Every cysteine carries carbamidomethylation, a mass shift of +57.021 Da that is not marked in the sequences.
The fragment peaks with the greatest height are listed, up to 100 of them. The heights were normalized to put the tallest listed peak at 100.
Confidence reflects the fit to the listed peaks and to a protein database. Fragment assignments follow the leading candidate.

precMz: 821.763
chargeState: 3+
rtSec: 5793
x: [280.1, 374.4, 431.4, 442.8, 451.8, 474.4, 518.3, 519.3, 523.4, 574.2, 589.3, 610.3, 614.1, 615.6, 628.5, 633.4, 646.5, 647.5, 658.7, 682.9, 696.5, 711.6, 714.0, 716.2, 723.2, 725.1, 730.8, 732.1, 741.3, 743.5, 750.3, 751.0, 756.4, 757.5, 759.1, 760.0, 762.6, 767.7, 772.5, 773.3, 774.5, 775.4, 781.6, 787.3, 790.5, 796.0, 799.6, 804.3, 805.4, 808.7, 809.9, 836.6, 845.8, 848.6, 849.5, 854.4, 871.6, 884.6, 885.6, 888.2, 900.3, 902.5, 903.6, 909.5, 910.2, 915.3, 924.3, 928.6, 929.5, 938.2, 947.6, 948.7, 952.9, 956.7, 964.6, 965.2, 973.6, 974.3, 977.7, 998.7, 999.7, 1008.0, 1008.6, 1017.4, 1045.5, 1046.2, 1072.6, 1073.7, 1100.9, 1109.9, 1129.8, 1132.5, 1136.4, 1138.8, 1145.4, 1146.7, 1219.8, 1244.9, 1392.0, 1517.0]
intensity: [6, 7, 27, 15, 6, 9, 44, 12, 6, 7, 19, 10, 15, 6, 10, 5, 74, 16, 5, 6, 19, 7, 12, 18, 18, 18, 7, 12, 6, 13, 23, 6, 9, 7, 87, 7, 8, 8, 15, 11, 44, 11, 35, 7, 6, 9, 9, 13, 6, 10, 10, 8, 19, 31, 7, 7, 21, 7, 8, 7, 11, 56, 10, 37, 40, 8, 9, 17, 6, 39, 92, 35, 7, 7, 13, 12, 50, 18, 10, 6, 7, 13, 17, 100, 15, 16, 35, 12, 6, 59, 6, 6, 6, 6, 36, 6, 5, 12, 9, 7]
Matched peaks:
374.4: y3 +QAR
431.4: y4 +G
518.3: y5 +S
589.3: y6 +A
646.5: y7 +G
774.5: y8 +Q
902.5: y9 +Q
451.8: y9^2+
1072.6: y11 +GI
1219.8: y12 +F
610.3: y12^2+
1517.0: y15 +PSL
759.1: y15^2+
808.7: y16^2+ +V
633.4: b5
848.6: b8 +GSA
947.6: b9 +V
474.4: b9^2+
696.5: b13^2+
725.1: b14^2+ +G
781.6: b15^2+ +I
845.8: b16^2+ +Q
909.5: b17^2+ +Q
938.2: b18^2+ +G
973.6: b19^2+ +A
1017.4: b20^2+ +S
1045.5: b21^2+ +G
1109.9: b22^2+ +Q
1145.4: b23^2+ +A
628.5: y7-H2O
756.4: y8-H2O
884.6: y9-H2O
799.6: y16-H2O^2+
614.1: b12-H2O^2+
772.5: b15-H2O^2+
836.6: b16-H2O^2+
964.6: b19-H2O^2+
519.3: y5 isotope
647.5: y7 isotope
775.4: y8 isotope
849.5: b8 isotope
903.6: y9 isotope
948.7: b9 isotope
1073.7: y11 isotope
Best hit: RTFVEGSAVPSLFGIQQGASGQAR [0.99]
PTMs: none | Calculated monoisotopic mass: 2462.2666 Da | Share of listed intensity explained: 68% | Bond coverage: 15 of 23 | Protein match: Ketol-acid reductoisomerase (NADP(+)) (ilvC, A6QIQ2) | Protein's organism: Staphylococcus aureus | Precursor neutral mass: 2462.267 Da

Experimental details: In terms of species, the sample is from Staphylococcus aureus subsp. aureus str. Newman. Digestion of the proteins employed trypsin. Fragmentation by CID. Fragments were measured at unit resolution, so match them within 0.5 m/z.